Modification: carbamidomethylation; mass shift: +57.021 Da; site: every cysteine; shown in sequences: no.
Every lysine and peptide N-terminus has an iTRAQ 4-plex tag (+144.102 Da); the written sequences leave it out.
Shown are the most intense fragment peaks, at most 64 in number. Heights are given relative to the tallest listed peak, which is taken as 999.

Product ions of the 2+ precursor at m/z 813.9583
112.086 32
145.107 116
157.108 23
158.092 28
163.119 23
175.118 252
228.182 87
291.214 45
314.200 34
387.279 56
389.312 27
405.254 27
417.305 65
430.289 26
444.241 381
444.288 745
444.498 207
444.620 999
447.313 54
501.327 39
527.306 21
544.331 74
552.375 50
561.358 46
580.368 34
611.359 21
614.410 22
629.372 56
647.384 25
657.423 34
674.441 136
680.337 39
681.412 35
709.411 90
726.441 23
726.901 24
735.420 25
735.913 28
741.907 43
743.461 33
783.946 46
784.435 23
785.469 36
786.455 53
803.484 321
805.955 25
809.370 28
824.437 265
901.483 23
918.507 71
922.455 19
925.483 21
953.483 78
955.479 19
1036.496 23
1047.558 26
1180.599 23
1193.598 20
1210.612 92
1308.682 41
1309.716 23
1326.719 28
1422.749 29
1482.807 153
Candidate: KYEDEINKR
Posterior probability: 99%
Elemental formula: C63[13C]9H119N18[15N]3O21
Monoisotopic mass: 1625.9102 Da
Bonds covered: 8 of 8
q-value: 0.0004
Neutral mass: 1625.902 Da
Explained peaks: 112.086 R-NH3 immonium, 145.107 intact tag, 157.108 y(1)-H2O, 158.092 y(1)-NH3, 175.118 y(1), 389.312 a(1), 417.305 b(1), 430.289 y(2)-NH3, 447.313 y(2), 544.331 y(3)-NH3, 552.375 a(2), 561.358 y(3), 580.368 b(2), 629.372 int(EINK), 657.423 y(4)-NH3, 674.441 y(4), 681.412 a(3), 709.411 b(3), 726.901 b(8) 2+, 785.469 y(5)-H2O, 786.455 y(5)-NH3, 803.484 y(5), 824.437 b(4), 901.483 y(6)-NH3, 918.507 y(6), 925.483 a(5), 953.483 b(5), 1047.558 y(7), 1180.599 b(7), 1193.598 y(8)-NH3, 1210.612 y(8)

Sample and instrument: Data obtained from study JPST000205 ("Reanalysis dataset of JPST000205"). Sample source (organism): Homo sapiens. Enzymatic digestion was performed using trypsin. Which instrument? LTQ Orbitrap Velos.